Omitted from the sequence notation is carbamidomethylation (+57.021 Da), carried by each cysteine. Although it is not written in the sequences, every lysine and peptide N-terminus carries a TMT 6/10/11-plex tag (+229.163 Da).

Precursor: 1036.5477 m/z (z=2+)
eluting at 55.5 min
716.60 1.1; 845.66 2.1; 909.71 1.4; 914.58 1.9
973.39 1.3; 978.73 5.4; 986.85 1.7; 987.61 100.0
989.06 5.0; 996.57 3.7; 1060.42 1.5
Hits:
1. KEES(ph)AGEEQVAK - 90%
Modifications: phosphorylation on S4; Protein's organism: Mus musculus; Neutral mass: 2071.081 Da; Residues whose order the peaks leave open: K1-E3, S4-K12
Matched peaks: 987.61 is prec-98^2+; 845.66 is b3; 914.58 is b4-98

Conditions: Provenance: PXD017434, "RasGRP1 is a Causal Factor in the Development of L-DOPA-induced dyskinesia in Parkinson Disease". Derived from Mus musculus. The study asks how striatal RasGRP1 contributes to L-DOPA-induced dyskinesia in a 6-hydroxydopamine lesioned mouse model of Parkinson disease. Striatum from wild type and RasGRP1 knockout mice treated with L-DOPA was analysed by TMT-labelled phosphoproteomics, with both genotypes multiplexed in each plex. Conditions of this sample: material: striatum; treatment: L-DOPA; extract: phosphopeptide enrichment (Fe-NTA). Cleavage enzyme: trypsin. Peptides were fragmented with CID and the spectra were recorded on Orbitrap Fusion. Low-resolution MS/MS; allow 0.5 m/z on fragment masses.